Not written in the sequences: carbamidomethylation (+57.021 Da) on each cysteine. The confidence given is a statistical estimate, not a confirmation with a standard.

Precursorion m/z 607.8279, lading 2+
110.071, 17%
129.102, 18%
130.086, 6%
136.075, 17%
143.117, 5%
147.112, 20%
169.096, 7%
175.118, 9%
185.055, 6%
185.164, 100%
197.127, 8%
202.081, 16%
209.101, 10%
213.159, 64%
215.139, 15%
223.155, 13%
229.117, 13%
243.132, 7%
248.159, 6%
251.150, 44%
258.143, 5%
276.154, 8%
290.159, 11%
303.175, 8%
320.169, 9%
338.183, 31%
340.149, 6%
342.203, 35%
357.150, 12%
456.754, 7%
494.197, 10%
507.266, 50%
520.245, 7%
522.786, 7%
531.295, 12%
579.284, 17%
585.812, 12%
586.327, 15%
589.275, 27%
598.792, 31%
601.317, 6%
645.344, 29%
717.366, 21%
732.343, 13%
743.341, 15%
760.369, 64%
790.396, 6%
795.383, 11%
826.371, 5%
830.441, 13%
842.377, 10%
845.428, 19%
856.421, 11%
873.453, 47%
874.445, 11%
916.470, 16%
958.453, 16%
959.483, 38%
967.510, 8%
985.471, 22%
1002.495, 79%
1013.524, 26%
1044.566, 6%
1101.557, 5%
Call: LVEIDNGK[Carbamyl]QR
Probability: 90%
Calculated monoisotopic mass: 1213.6415 Da | Precursor error: -0.2 ppm | Intensity explained: 44% | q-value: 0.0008 | Protein match: Prelamin-A/C (LMNA, P02545) | Location: 226-235 | Protein's organism: Homo sapiens | Neutral mass: 1213.641 Da | Order not shown by the fragments: G7-K8
Matched peaks:
y1	175.118
y2	303.175
y4	531.295
y5	645.344
y6	760.369
y7	873.453
y8	1002.495
y9	1101.557
b2	213.159
b3	342.203
y6-NH3	743.341
y7-NH3	856.421
y8-NH3	985.471
a2	185.164
EI-CO internal	215.139
VE internal	229.117
EI internal	243.132

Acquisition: Species of origin: Homo sapiens. Sample details: material: colon biopsy tissue; clinical group: severe ulcerative colitis; treatment: none (no infliximab history). The peptides result from digestion with trypsin. The mass spectrometer used was Orbitrap Exploris 480, with HCD as the fragmentation method.